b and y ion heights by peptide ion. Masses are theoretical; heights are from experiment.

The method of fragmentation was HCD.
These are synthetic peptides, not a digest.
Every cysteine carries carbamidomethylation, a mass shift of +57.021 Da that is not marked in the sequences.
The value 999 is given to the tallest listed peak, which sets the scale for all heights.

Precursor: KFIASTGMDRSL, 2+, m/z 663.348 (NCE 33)
(937.441, 999) <y9>
(1050.525, 749) <y10>
(866.404, 514) <y8>
(1197.593, 411) <y11>
(779.372, 264) <y7>
(375.235, 250) <y3>
(276.171, 206) <b2>
(678.324, 206) <y6>
(389.255, 162) <b3>
(460.292, 118) <b4>
(132.102, 103) <y1>
(597.800, 88) <b11^2>
(219.134, 44) <y2>
(490.262, 29) <y4>
(547.324, 29) <b5>

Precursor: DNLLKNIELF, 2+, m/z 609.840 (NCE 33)
(166.086, 999) <y1>
(279.170, 679) <y2>
(230.077, 569) <b2>
(343.161, 380) <b3>
(940.510, 360) <b8>
(811.467, 190) <b7>
(698.383, 170) <b6>
(456.245, 120) <b4>
(763.435, 110) <y6>
(876.519, 90) <y7>
(584.340, 60) <b5>
(1053.594, 50) <b9>
(470.759, 20) <b8^2>

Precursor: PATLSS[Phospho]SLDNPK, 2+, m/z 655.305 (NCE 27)
(270.145, 999) <b3>
(169.097, 959) <b2>
(927.382, 889) <y8>
(1141.514, 719) <y10>
(244.166, 629) <y2>
(1040.466, 390) <y9>
(358.208, 340) <y3>
(1212.551, 320) <y11>
(147.113, 290) <y1>
(383.229, 250) <b4>
(470.261, 250) <b5>
(586.320, 180) <y5>
(473.235, 160) <y4>

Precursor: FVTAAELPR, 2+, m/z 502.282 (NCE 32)
(757.420, 999) <y7>
(585.336, 330) <y5>
(656.373, 250) <y6>
(247.144, 230) <b2>
(385.256, 120) <y3>
(514.298, 120) <y4>
(272.172, 80) <y2>
(348.192, 50) <b3>
(856.489, 40) <y8>
(175.119, 20) <y1>

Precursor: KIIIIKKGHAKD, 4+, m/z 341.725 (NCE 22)
(505.311, 999) <y9^2>
(412.599, 859) <y11^3>
(392.227, 809) <y7^2>
(448.769, 679) <y8^2>
(374.905, 370) <y10^3>
(561.853, 310) <y10^2>
(355.270, 250) <b3>
(655.352, 200) <y6>
(328.180, 190) <y6^2>
(468.354, 160) <b4>
(333.177, 130) <y3>
(337.210, 90) <y9^3>
(299.515, 80) <y8^3>
(527.257, 70) <y5>
(783.447, 70) <y7>
(134.045, 60) <y1>
(235.622, 50) <y4^2>
(261.821, 50) <y7^3>
(551.877, 50) <b10^2>
(242.186, 40) <b2>
(262.140, 40) <y2>
(410.952, 40) <b11^3>

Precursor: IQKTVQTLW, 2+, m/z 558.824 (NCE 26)
(205.097, 999) <y1>
(912.551, 629) <b8>
(875.499, 480) <y7>
(799.467, 380) <b7>
(242.150, 330) <b2>
(456.779, 270) <b8^2>
(318.181, 240) <y2>
(400.237, 210) <b7^2>
(698.420, 190) <b6>
(1003.557, 140) <y8>
(570.361, 90) <b5>
(419.229, 70) <y3>
(547.287, 70) <y4>
(471.293, 50) <b4>
(370.245, 40) <b3>
(502.282, 30) <y8^2>
(646.356, 20) <y5>
(747.404, 20) <y6>

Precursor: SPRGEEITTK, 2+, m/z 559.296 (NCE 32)
(248.160, 999) <y2>
(656.300, 899) <b6>
(769.384, 869) <b7>
(870.432, 869) <b8>
(147.113, 709) <y1>
(971.479, 490) <b9>
(349.208, 480) <y3>
(462.292, 240) <y4>
(527.257, 140) <b5>
(435.719, 130) <b8^2>
(777.399, 130) <y7>
(341.193, 100) <b3>
(328.654, 80) <b6^2>
(185.092, 70) <b2>

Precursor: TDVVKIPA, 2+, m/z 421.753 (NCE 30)
(187.108, 999) <y2>
(217.082, 789) <b2>
(527.355, 320) <y5>
(316.150, 260) <b3>
(428.287, 190) <y4>
(300.192, 180) <y3>
(656.398, 180) <b6>
(626.424, 130) <y6>
(415.219, 100) <b4>
(313.715, 60) <y6^2>
(741.451, 40) <y7>
(543.314, 30) <b5>
(377.229, 10) <b7^2>

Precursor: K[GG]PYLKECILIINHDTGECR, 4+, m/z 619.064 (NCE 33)
(737.288, 999) <y6>
(622.261, 839) <y5>
(988.390, 719) <y8>
(616.345, 589) <b4>
(437.677, 559) <y7^2>
(607.783, 519) <y10^2>
(335.150, 450) <y2>
(664.325, 450) <y11^2>
(874.347, 430) <y7>
(1101.474, 410) <y9>
(744.370, 400) <y18^3>
(521.214, 340) <y4>
(175.119, 310) <y1>
(494.699, 290) <y8^2>
(686.886, 270) <b10^2>
(630.344, 260) <b9^2>
(929.451, 230) <y15^2>
(503.261, 210) <b3>
(551.241, 200) <y9^2>
(573.802, 200) <b8^2>
(800.882, 200) <y13^2>
(865.403, 200) <y14^2>
(985.993, 200) <y16^2>
(657.664, 180) <y16^3>
(517.260, 170) <b7^2>
(340.198, 160) <b2>
(712.019, 150) <y17^3>

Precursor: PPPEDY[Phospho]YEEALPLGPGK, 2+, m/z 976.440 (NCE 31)
(568.345, 999) <y6>
(927.914, 599) <y16^2>
(358.208, 559) <y4>
(301.187, 430) <y3>
(1384.534, 260) <b11>
(879.387, 130) <y15^2>
(1271.450, 130) <b10>
(1200.413, 120) <b9>
(147.113, 110) <y1>
(536.235, 90) <b5>
(195.113, 70) <b2>
(471.293, 60) <y5>
(681.429, 60) <y7>
(752.466, 60) <y8>
(421.208, 50) <b4>
(204.134, 40) <y2>
(779.265, 40) <b6>
(1010.552, 40) <y10>

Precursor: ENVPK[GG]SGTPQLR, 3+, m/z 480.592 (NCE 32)
(549.307, 999) <y9^2>
(513.314, 909) <y4>
(244.093, 410) <b2>
(758.416, 360) <y7>
(257.161, 290) <y4^2>
(671.383, 160) <y6>
(416.262, 140) <y3>
(175.119, 90) <y1>
(288.203, 70) <y2>
(500.780, 70) <y8^2>
(614.362, 60) <y5>
(343.161, 50) <b3>
(1000.553, 50) <y8>
(598.841, 40) <y10^2>
(307.685, 10) <y5^2>

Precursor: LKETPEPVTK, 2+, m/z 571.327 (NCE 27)
(900.467, 999) <y8>
(670.377, 549) <y6>
(514.785, 460) <y9^2>
(242.186, 440) <b2>
(771.425, 360) <y7>
(444.282, 250) <y4>
(371.229, 180) <b3>
(248.160, 160) <y2>
(472.277, 160) <b4>
(894.493, 100) <b8>
(698.372, 90) <b6>
(147.113, 60) <y1>
(995.541, 50) <b9>
(498.274, 20) <b9^2>
(1028.562, 20) <y9>
(347.229, 10) <y3>
(398.216, 10) <b7^2>
(573.324, 10) <y5>